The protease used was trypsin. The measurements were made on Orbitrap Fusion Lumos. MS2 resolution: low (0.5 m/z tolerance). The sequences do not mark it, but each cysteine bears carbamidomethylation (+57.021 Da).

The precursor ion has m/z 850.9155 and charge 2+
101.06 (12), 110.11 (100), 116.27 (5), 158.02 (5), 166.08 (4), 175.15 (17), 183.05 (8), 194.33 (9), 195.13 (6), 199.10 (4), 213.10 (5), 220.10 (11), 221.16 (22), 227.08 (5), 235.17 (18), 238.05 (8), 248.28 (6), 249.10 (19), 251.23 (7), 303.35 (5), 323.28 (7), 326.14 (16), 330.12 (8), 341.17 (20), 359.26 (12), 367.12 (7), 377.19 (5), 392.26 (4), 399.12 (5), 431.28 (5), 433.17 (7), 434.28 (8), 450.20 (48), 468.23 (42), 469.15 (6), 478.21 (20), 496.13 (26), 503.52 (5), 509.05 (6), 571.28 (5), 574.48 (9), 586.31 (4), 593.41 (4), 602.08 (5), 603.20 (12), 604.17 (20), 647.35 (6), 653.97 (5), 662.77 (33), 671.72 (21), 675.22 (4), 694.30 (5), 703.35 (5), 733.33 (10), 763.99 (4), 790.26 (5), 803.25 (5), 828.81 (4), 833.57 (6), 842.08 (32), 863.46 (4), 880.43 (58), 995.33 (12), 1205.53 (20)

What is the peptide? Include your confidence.
1) ETQHPIDFETSLQR - 99%

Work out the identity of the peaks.
* 110.11 = Imm-H
* 158.02 = y1-NH3
* 175.15 = y1
* 213.10 = b2-H2O
* 341.17 = b3-H2O
* 359.26 = b3
* 399.12 = y3-NH3
* 468.23 = a4
* 478.21 = b4-H2O
* 496.13 = b4
* 586.31 = y5-H2O
* 603.20 = y10++
* 604.17 = y5
* 662.77 = y11-H2O++
* 671.72 = y11++
* 733.33 = y6
* 803.25 = b7-H2O
* 842.08 = parent-H2O++
* 863.46 = y7-NH3
* 880.43 = y7
* 995.33 = y8
* 1205.53 = y10

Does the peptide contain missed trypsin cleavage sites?
None present.

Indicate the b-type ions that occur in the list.
b3 and b4.